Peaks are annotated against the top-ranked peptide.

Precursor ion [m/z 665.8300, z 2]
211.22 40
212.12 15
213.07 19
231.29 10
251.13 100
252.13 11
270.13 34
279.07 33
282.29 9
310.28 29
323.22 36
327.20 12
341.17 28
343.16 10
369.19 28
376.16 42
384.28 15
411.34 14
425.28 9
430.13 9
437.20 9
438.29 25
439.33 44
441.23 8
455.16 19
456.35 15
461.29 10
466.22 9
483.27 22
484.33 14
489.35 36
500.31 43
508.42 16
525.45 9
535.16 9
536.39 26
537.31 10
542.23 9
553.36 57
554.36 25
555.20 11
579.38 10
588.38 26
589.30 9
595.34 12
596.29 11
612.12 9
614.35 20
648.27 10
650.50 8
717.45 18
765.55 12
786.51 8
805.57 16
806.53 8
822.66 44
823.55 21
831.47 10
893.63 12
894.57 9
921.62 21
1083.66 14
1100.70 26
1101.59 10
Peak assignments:
- 231.29: y(2)
- 251.13: a(2)
- 270.13: y(3)-H2O
- 279.07: b(2)
- 376.16: b(3)
- 461.29: a(4)
- 489.35: b(4)
- 500.31: y(5)
- 588.38: b(5)
- 589.30: b(5) M+1
- 614.35: y(6)
- 717.45: b(6)
- 831.47: b(7)
Potential peptides:
1) DYPLVENPDGVL (confidence 0.99)
Calculated mass: 1329.6452 Da
Intensity explained: 31%
Bond coverage: 7 of 11
From protein: Phosphoserine aminotransferase 2, chloroplastic (PSAT2, Q9SHP0)
Location: 219-230
Neutral mass: 1329.645 Da
Residues the ladder does not order: D1-Y2, P8-G10, V11-L12

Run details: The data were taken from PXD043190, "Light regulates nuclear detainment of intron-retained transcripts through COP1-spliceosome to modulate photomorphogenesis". The sample was taken from Arabidopsis thaliana. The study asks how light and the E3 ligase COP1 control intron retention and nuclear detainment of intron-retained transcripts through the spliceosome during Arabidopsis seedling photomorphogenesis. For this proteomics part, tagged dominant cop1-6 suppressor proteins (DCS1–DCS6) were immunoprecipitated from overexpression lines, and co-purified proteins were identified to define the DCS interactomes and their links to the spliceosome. Recorded for this sample: genotype: DCS4 overexpression (Flag tag); treatment: immunoprecipitation bait DCS4 (Flag tag). The protein sample was treated with trypsin for digestion. The peptide ions were fragmented by HCD; the mass spectrometer was Orbitrap Fusion. The fragment scans are low resolution (about ±0.5 m/z).